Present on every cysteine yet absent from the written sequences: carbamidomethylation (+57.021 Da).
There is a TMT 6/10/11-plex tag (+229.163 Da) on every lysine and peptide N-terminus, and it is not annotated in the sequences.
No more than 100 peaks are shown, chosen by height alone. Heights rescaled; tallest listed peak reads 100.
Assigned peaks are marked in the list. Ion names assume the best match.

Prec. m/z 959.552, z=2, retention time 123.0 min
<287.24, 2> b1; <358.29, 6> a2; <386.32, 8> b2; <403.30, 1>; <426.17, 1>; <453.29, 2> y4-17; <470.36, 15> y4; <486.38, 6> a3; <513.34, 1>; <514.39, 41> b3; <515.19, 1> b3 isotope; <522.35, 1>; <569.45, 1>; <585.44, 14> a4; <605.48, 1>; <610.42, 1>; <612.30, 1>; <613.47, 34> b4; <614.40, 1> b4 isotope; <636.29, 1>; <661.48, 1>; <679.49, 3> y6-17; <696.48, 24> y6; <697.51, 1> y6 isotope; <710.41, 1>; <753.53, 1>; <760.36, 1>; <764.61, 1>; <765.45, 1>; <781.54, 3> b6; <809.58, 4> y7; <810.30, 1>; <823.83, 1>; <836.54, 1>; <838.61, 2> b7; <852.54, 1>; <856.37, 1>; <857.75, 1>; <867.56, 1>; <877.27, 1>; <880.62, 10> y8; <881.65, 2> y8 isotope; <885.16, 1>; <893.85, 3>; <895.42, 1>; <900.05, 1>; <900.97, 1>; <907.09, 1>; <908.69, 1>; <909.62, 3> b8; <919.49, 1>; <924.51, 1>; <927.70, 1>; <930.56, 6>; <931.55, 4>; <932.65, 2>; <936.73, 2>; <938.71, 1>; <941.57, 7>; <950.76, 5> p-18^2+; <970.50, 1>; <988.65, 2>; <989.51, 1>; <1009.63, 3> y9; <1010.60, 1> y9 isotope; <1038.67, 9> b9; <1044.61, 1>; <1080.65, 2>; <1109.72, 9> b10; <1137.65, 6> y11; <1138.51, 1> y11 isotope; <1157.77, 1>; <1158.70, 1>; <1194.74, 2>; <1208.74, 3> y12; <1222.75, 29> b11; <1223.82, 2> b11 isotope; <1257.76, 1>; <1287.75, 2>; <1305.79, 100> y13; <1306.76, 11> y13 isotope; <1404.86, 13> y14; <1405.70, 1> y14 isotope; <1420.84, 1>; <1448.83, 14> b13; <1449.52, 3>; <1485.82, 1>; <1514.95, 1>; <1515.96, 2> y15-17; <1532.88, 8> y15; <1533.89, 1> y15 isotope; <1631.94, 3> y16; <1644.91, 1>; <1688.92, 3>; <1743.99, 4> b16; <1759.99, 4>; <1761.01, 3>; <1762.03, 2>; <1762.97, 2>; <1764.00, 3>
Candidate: GVQVPAGAEAIPEPVVR, probability 99%
Modifications: only the fixed ones
Theoretical neutral mass: 1917.0887 Da
Bond coverage: 13 of 16
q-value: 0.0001
Species: Homo sapiens
Precursor neutral mass: 1917.089 Da
Order not fixed by the main ion series: P12-E13, P14-V16

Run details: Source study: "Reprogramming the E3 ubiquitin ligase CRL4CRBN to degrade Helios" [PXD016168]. Sample from Homo sapiens. Experimental condition: run type: fraction series; strain: Jurkat; material: cells; health: T-cell acute lymphoblastic leukemia cell line; time: 4 hours; tmt channels: vehicle (DMSO) x3, ALV1 1 µM, ALV2 1 µM; fraction: 14. Proteins were digested with trypsin. The fragmentation method was CID, and the measurements were made on Orbitrap Fusion Lumos. MS2 resolution: low (0.5 m/z tolerance).